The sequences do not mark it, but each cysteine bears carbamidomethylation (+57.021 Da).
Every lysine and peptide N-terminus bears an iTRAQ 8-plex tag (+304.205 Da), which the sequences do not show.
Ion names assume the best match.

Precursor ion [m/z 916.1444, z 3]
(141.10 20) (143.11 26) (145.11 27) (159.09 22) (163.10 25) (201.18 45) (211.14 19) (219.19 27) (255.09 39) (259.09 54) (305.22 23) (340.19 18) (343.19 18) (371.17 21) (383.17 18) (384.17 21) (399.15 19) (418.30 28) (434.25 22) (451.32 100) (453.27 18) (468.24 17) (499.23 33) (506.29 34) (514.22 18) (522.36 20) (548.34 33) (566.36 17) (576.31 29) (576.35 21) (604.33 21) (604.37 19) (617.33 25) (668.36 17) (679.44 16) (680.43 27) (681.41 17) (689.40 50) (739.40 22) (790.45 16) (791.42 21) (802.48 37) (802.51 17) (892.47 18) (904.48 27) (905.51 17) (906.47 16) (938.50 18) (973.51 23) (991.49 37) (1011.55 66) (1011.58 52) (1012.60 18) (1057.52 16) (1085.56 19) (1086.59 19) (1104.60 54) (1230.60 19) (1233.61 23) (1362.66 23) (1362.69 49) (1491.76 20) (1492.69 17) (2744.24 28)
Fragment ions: 159.09 [imm(W)], 305.22 [whole tag], 434.25 [b1], 451.32 [y1], 506.29 [y7^2], 522.36 [y2], 604.37 [b3], 680.43 [y4], 790.45 [b4], 904.48 [b5], 973.51 [b6-18], 1011.58 [y7], 1086.59 [b7-18], 1104.60 [b7], 1362.69 [b9], 1491.76 [b10]
Candidates:
  EGLWNSLEEEMLPSFSAAK (0.99)
Formula: C109[13C]14H192N28[15N]2O38S
Theoretical neutral mass: 2745.4145 Da
Share of listed intensity explained: 31%
Bond coverage: 11 of 18
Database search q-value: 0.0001
Protein: Uncharacterized protein (Ahy_B10g105865, A0A444X945)
Species: Arachis hypogaea
Residues whose order the peaks leave open: G2-L3, S6-L7, M11-L12, P13-F15, S16-A17

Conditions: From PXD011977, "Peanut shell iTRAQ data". organism=Arachis hypogaea. Recorded for this sample: run type: fraction series; material: shell; extract: high-pH reversed-phase peptide fraction; itraq channels: mixed treatment conditions. Proteins were proteolysed with trypsin. For these measurements the instrument was TripleTOF 5600.